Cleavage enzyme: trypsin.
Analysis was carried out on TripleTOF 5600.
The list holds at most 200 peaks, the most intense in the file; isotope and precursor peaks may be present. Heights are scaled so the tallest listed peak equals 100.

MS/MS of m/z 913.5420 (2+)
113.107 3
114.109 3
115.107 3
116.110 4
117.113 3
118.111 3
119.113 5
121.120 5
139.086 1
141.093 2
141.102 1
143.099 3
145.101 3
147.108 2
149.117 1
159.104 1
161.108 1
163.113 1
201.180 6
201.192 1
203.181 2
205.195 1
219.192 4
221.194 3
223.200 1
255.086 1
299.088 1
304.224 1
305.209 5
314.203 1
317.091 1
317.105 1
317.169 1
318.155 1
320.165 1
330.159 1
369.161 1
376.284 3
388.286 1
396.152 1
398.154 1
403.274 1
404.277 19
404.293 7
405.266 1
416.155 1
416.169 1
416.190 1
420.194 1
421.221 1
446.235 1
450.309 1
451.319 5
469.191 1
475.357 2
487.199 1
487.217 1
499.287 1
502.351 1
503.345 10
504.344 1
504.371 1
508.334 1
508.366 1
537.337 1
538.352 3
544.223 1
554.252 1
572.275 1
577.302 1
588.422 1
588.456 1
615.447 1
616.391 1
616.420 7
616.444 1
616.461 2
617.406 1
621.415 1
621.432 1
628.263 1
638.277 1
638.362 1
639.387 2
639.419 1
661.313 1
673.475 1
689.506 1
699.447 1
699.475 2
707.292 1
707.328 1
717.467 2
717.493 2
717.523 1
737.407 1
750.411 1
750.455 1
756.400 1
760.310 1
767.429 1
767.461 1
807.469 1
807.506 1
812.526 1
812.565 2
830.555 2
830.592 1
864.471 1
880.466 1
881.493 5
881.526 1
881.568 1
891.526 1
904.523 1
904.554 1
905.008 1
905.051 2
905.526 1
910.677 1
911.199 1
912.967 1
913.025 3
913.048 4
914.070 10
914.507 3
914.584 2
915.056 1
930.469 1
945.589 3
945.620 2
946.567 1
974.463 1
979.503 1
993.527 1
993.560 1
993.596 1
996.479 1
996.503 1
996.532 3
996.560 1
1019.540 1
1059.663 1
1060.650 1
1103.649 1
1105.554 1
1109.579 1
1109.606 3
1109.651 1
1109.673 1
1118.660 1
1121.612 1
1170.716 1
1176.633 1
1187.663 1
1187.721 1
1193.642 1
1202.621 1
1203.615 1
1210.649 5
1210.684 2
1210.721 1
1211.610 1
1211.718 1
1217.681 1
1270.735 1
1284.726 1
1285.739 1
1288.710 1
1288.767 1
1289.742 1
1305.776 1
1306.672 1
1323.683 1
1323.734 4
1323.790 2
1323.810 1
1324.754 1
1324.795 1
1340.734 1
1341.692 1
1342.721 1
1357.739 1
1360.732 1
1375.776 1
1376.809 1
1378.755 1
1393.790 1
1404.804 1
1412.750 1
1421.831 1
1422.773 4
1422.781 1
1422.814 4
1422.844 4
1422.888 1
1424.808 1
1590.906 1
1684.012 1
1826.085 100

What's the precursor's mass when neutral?
First m/z − 1.00728, then × 2: 1825.069 Da.

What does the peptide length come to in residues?
11 residues in total.

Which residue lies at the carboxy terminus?
Lysine, K.

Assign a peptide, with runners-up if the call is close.
[+304.2054]-VVLTIDNQTSK[+304.2054]
Estimated confidence: 99%

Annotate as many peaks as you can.
113.107 tag reporter; 114.109 tag reporter; 115.107 tag reporter; 116.110 tag reporter; 117.113 tag reporter; 118.111 tag reporter; 119.113 tag reporter; 121.120 tag reporter; 305.209 intact tag; 376.284 a1; 404.277 b1; 451.319 y1; 475.357 a2; 503.345 b2; 504.344 b2+i; 538.352 y2; 616.444 b3; 639.387 y3; 699.475 b4-18; 717.493 b4; 767.461 y4; 812.565 b5-18; 830.555 b5; 864.471 y5-17; 881.493 y5; 904.554 precursor-18^2; 905.051 precursor-18^2+i; 945.589 b6; 979.503 y6-17; 996.532 y6; 1109.606 y7; 1193.642 y8-17; 1210.649 y8; 1270.735 b9-18; 1323.734 y9; 1357.739 b10-18; 1375.776 b10; 1404.804 y10-18; 1422.814 y10; 1826.085 precursor